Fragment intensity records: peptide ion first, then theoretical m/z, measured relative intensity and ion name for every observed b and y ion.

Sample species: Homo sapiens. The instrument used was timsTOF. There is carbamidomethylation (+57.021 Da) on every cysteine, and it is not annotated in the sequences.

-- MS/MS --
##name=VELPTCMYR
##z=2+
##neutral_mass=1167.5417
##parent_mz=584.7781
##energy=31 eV
229.118 (10) b2
338.182 (10) y2
342.202 (13) b3
469.223 (4) y3
540.303 (4) b5
629.253 (12) y4
700.333 (4) b6
730.301 (9) y5
827.354 (100) y6
831.374 (3) b7
940.438 (26) y7
994.437 (5) b8
1069.480 (8) y8

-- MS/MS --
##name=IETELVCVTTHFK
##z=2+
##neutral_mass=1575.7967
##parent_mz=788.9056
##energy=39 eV
243.134 (38) b2
344.182 (73) b3
431.240 (66) y3
473.224 (39) b4
532.288 (99) y4
586.308 (27) b5
633.336 (100) y5
685.377 (39) b6
732.404 (51) y6
892.435 (52) y7
944.476 (21) b8
991.503 (66) y8
1104.587 (34) y9
1233.630 (63) y10
1334.677 (38) y11

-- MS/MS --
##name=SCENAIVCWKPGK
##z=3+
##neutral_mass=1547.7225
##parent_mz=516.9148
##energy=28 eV
248.070 (66) b2
301.187 (79) y3
377.113 (39) b3
388.200 (49) y6 2+
429.282 (38) y4
437.734 (36) y7 2+
491.155 (44) b4
494.276 (48) y8 2+
529.794 (84) y9 2+
562.193 (69) b5
586.816 (66) y10 2+
615.361 (53) y5
651.337 (39) y11 2+
673.305 (46) b11 2+
675.277 (27) b6
731.352 (40) y12 2+
775.392 (72) y6
874.460 (100) y7
987.544 (51) y8
1058.582 (27) y9

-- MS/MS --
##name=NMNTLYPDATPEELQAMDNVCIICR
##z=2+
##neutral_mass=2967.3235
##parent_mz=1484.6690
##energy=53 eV
448.234 (69) y3
461.181 (37) b4
574.265 (57) b5
721.348 (100) y5
737.329 (64) b6
1180.527 (50) y9

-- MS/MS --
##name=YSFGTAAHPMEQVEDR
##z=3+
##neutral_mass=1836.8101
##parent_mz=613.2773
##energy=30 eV
251.103 (67) b2
398.171 (48) b3
502.229 (82) y8 2+
556.240 (48) b5
570.759 (100) y9 2+
606.277 (49) y10 2+
641.796 (95) y11 2+
646.315 (36) y5
692.320 (76) y12 2+
720.830 (80) y13 2+
794.365 (64) y14 2+
837.881 (39) y15 2+
906.399 (61) y7
1003.451 (57) y8
1140.510 (20) y9
1282.584 (32) y11

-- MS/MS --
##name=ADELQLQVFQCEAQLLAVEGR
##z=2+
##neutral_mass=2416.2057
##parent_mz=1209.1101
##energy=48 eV
361.183 (100) y3
460.251 (45) y4
531.289 (86) y5
557.257 (92) b5
644.373 (34) y6
670.341 (67) b6
757.457 (84) y7
798.399 (83) b7
885.515 (39) y8
897.468 (48) b8
956.552 (42) y9
1044.536 (46) b9
1085.595 (39) y10
1172.595 (36) b10
1245.626 (81) y11
1373.684 (48) y12
1461.668 (48) b12
1619.821 (63) y14

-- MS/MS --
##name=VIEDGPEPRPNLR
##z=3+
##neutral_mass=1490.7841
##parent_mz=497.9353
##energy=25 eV
376.730 (17) y6 2+
441.251 (15) y7 2+
489.778 (17) y8 2+
499.299 (9) y4
514.251 (13) b5
518.288 (66) y9 2+
575.802 (43) y10 2+
640.323 (100) y11 2+
696.865 (44) y12 2+
752.453 (13) y6
881.495 (4) y7

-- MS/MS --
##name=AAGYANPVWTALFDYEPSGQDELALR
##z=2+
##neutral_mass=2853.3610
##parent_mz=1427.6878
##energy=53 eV
548.246 (55) b6
716.394 (66) y6
930.447 (100) b9
1085.559 (51) y10
1102.532 (76) b11
1215.616 (56) b12

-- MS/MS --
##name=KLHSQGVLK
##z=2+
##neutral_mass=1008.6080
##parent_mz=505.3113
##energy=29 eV
242.186 (69) b2
260.197 (92) y2
379.245 (100) b3
466.277 (52) b4
544.345 (87) y5
594.336 (83) b5
631.377 (75) y6
651.357 (62) b6
750.426 (90) b7
768.436 (56) y7
863.510 (50) b8
881.520 (58) y8

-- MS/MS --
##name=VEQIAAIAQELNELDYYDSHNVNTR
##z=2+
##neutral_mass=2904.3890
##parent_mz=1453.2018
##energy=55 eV
612.335 (78) b6
740.380 (73) y6
827.412 (64) y7
1166.642 (100) b11
1268.565 (47) y10
1383.592 (23) y11

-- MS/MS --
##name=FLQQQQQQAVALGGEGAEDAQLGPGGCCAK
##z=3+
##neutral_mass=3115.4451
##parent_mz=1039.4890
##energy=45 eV
460.210 (56) y9 2+
517.277 (67) b4
645.336 (21) b5
749.307 (52) y7
773.394 (19) b6
806.328 (41) y8
867.365 (100) y18 2+
919.412 (22) y9
959.425 (22) y20 2+
1047.471 (26) y10
1100.548 (22) b9
1118.508 (30) y11
1199.617 (21) b10
1233.535 (30) y12
1270.654 (37) b11
1383.738 (24) b12
1490.636 (25) y15
1676.700 (31) y17

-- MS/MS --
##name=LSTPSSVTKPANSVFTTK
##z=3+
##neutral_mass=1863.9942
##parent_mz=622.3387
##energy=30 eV
248.160 (33) y2
302.171 (12) b3
349.208 (15) y3
482.759 (37) y9 2+
496.277 (21) y4
535.298 (35) b11 2+
546.806 (42) y10 2+
595.345 (34) y5
597.330 (100) y11 2+
682.377 (36) y6
690.380 (46) y13 2+
733.896 (62) y14 2+
773.404 (16) b8
782.422 (30) y15 2+
796.420 (26) y7
832.946 (42) y16 2+
867.457 (30) y8
876.462 (31) y17 2+
964.510 (25) y9
1193.652 (37) y11

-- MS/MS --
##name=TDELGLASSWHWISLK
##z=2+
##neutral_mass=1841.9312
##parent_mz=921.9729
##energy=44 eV
217.082 (45) b2
346.124 (69) b3
347.229 (64) y3
459.209 (37) b4
460.313 (93) y4
516.230 (43) b5
629.314 (44) b6
646.392 (39) y5
700.351 (26) b7
783.451 (100) y6
787.383 (75) b8
969.531 (38) y7
1056.562 (47) y8
1143.595 (34) y9
1197.553 (29) b11
1214.632 (48) y10
1327.716 (54) y11
1384.737 (37) y12
1496.717 (24) b13

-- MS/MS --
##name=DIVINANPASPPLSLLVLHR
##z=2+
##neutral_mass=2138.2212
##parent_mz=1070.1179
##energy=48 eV
328.187 (51) b3
425.262 (23) y3
441.271 (48) b4
524.330 (100) y4
555.314 (83) b5
626.351 (48) b6
740.394 (40) b7
950.615 (66) y8
1144.720 (57) y10
1399.842 (66) y13